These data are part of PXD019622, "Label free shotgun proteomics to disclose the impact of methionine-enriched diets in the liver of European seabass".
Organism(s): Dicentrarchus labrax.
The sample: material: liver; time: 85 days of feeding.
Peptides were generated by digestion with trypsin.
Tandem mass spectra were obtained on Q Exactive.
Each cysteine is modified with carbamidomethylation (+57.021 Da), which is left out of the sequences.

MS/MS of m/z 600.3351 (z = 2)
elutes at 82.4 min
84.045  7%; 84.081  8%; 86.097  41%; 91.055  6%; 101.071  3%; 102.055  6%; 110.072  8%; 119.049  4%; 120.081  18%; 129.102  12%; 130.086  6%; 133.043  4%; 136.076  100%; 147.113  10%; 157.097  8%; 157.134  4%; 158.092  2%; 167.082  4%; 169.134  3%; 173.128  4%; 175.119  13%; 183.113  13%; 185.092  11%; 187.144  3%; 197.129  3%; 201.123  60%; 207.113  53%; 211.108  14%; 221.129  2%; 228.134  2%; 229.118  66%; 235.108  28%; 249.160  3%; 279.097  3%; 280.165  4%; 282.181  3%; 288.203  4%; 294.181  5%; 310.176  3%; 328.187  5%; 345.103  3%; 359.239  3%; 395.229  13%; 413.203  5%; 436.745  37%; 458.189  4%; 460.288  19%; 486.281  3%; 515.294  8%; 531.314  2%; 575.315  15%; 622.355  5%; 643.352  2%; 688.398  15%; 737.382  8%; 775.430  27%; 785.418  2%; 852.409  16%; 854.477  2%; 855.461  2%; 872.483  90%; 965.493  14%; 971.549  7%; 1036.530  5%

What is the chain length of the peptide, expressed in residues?
11 residues in total.

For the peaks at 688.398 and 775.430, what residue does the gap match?
They sit 87.032 apart, and that matches serine (S) (residue mass 87.032).

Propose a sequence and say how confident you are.
EVVPSLDTALR (prob. 99%)

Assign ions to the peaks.
immonium E-H2O = 84.045, immonium L/I = 86.097, a1 = 102.055, internal-PS-CO = 157.097, y1-NH3 = 158.092, internal-PS-H2O = 167.082, internal-VP-CO = 169.134, y1 = 175.119, internal-PS = 185.092, internal-VP = 197.129, a2 = 201.123, b2-H2O = 211.108, b2 = 229.118, y2 = 288.203, b3-H2O = 310.176, b3 = 328.187, y3 = 359.239, internal-PSLD = 413.203, y8++ = 436.745, y4 = 460.288, y9++ = 486.281, y5 = 575.315, y6 = 688.398, y7 = 775.430, y8-H2O = 854.477, y8-NH3 = 855.461, y8 = 872.483, y9 = 971.549